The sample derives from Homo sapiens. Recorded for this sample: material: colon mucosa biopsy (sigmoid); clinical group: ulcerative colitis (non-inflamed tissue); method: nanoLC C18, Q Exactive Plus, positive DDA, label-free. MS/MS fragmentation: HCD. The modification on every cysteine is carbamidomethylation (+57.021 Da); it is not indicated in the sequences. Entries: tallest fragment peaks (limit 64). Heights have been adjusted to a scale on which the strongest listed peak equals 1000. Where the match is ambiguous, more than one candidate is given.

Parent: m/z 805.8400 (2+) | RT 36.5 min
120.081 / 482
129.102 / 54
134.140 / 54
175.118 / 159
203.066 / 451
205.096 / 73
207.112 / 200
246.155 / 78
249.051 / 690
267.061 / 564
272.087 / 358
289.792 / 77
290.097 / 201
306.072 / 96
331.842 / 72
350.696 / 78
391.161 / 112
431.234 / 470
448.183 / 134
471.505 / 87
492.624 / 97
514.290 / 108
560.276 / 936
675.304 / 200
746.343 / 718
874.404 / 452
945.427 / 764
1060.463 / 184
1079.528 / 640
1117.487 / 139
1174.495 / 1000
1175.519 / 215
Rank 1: SDSFGGDAQADEGQAR - 0.99
Formula: C63H95N21O29
Calculated monoisotopic mass: 1609.6605 Da
Error: +3.1 ppm
From protein: DNA replication licensing factor MCM5 (MCM5, P33992)
Protein positions: 12-27
Organism: Homo sapiens
Residues whose order the peaks leave open: S1-D2, G13-Q14
Annotation: 175.118 = y1 +R | 246.155 = y2 +A | 431.234 = y4 +GQ | 560.276 = y5 +E | 675.304 = y6 +D | 746.343 = y7 +A | 874.404 = y8 +Q | 945.427 = y9 +A | 1060.463 = y10 +D | 1117.487 = y11 +G | 1174.495 = y12 +G | 203.066 = b2 +SD | 290.097 = b3 +S | 272.087 = b3-H2O | 205.096 = internal FG | 120.081 = immonium F